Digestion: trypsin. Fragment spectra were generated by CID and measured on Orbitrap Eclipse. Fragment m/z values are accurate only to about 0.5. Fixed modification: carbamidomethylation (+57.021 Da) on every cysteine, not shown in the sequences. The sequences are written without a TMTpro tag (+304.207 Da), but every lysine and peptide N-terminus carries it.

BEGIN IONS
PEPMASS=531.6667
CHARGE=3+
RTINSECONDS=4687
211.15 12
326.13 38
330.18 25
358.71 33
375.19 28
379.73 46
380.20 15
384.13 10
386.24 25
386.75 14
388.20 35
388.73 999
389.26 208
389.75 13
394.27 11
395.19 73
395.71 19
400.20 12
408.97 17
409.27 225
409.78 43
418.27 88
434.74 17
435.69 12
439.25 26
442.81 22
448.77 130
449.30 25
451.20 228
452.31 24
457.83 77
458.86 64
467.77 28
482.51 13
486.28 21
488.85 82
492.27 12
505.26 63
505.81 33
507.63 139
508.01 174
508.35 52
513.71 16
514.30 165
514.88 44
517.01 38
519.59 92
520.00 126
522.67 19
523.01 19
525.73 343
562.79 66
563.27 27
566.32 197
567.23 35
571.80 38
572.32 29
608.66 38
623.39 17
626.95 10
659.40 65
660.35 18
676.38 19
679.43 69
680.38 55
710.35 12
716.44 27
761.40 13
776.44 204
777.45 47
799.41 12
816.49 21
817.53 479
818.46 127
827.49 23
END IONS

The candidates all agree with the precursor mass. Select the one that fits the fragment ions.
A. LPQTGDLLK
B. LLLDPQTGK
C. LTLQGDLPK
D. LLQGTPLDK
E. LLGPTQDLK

Pick D, LLQGTPLDK.

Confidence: almost certain
Ions assigned:
y4 2+	388.73
b5	817.53
precursor-H2O 3+	525.73
y1	451.20
b5 2+	409.27
y4	776.44
y2	566.32
b7 2+	514.30
b6-H2O 2+	448.77
b5 isotope	818.46
b1	418.27
b6 2+	457.83
y3	679.43
b3	659.40
y4 isotope	777.45
b8 2+	571.80
y2 isotope	567.23
b4 2+	358.71
y6 2+	467.77
b4	716.44
y5 2+	439.25
y1 isotope	452.31
b3 isotope	660.35